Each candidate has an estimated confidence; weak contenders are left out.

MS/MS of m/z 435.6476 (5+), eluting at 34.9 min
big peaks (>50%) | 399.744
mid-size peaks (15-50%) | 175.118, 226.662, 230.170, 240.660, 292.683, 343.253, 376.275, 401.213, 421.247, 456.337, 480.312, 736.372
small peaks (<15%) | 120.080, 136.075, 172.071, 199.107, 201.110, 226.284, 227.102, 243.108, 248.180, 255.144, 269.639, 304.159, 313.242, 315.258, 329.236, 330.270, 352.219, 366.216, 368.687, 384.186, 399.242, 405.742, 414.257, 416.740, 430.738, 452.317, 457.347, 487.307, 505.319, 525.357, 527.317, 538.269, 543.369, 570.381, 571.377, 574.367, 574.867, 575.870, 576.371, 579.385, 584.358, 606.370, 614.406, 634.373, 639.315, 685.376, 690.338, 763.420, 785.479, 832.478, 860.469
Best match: (tmt)-LHVPEK(tmt)FEPTHPER
Estimated probability: 0.99
Mods: a TMT 6/10/11-plex tag on the N-terminus and a TMT 6/10/11-plex tag on K6; Chemical formula: C94[13C]8H158N24[15N]2O26; Mass error: -1.5 ppm; Explained intensity: 42%; Cleavages seen: 10 of 13; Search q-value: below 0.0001; Protein match: Sodium bicarbonate cotransporter 3 (SLC4A7, Q9Y6M7); Location: 885-898; Stretches of unproven order: P4-E5, K6-E8
Peaks accounted for: 175.118 = y1 +R; 304.159 = y2 +E; 401.213 = y3 +P; 201.110 = y3 2+; 538.269 = y4 +H; 269.639 = y4 2+; 639.315 = y5 +T; 736.372 = y6 +P; 368.687 = y6 2+; 685.376 = y9 2+ +K(tmt)FE; 343.253 = b1 +(tmt)-L; 480.312 = b2 +H; 240.660 = b2 2+; 579.385 = b3 +V; 384.186 = y3-NH3; 315.258 = a1; 452.317 = a2; 584.358 = internal PEK(tmt); 634.373 = internal EK(tmt)F; 763.420 = internal EK(tmt)FE; 860.469 = internal PEK(tmt)FE; 120.080 = F immonium; 230.170 = cleaved tag

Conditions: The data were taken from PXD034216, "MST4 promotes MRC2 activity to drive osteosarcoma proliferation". The sample under study is from Homo sapiens. Sample details: strain: SaOS-2; material: osteosarcoma cells; tmt mix: MST4 overexpression and empty vector control, three replicates each. Digestion: trypsin. The mass spectrometer used was Orbitrap Fusion, with HCD as the fragmentation method.